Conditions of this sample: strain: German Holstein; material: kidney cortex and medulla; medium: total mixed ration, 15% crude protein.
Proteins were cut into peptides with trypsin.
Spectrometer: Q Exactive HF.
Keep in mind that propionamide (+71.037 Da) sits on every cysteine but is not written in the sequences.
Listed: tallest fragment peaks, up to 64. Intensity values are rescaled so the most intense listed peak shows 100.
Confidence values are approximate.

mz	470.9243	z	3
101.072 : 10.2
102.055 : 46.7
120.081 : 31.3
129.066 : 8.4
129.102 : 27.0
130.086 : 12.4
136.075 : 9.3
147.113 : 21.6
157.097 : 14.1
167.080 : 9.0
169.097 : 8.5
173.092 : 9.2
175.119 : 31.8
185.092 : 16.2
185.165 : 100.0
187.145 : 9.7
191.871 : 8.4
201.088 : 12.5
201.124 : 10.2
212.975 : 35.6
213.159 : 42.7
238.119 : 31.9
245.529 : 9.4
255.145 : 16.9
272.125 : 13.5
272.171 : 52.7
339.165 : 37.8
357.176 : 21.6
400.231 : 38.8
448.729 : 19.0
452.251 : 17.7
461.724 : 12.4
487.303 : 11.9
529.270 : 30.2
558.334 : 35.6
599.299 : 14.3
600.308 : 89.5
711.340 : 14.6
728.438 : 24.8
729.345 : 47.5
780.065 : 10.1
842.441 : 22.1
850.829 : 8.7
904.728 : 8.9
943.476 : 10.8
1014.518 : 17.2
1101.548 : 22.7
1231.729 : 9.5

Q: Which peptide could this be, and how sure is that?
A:
* VLPSATLEAEQPR (prob. 0.99)

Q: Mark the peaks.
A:
- 101.072: Imm-Q
- 102.055: Imm-E
- 157.097: int(PS-28)
- 167.080: int(PS-18)
- 173.092: int(AT)
- 175.119: y1
- 185.092: int(PS)
- 185.165: a2
- 201.088: int(EA)
- 213.159: b2
- 255.145: y2-17
- 272.171: y2
- 357.176: int(PSAT)
- 400.231: y3
- 529.270: y4
- 599.299: int(PSATLE)
- 600.308: y5
- 711.340: y6-18
- 729.345: y6
- 842.441: y7
- 943.476: y8
- 1014.518: y9
- 1101.548: y10